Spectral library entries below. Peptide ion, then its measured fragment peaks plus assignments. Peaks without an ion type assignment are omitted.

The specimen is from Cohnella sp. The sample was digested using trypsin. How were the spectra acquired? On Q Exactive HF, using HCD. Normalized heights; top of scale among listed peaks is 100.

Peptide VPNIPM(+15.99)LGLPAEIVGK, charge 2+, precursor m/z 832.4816
102.055 10 immonium E
129.103 19 y1-H2O
130.086 11 y1-NH3
147.113 18 y1
169.134 25 a2
197.129 32 b2
204.135 28 y2
298.141 6 internal PAE
303.205 18 y3
311.173 59 b3
325.188 40 internal PNI
396.261 57 a4
424.255 55 b4
528.284 8 internal PM(+15.99)LGL
620.852 36 y12^2
713.423 30 y7
782.946 22 y15^2
800.483 15 parent-CH4SO^2
883.520 13 y9
951.542 18 b9
996.607 8 y10
1176.702 40 y12-CH4SO
1240.700 100 y12
Reliability: confident

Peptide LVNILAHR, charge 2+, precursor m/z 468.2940
110.072 36 immonium H
112.087 10 immonium R-NH3
158.092 12 y1-NH3
175.120 77 y1
185.165 90 a2
213.160 33 b2
312.177 14 y2
327.204 29 b3
383.213 29 y3
411.750 11 y7^2
496.301 55 y4
609.383 21 y5
706.397 26 y6-NH3
723.427 100 y6
Reliability: confident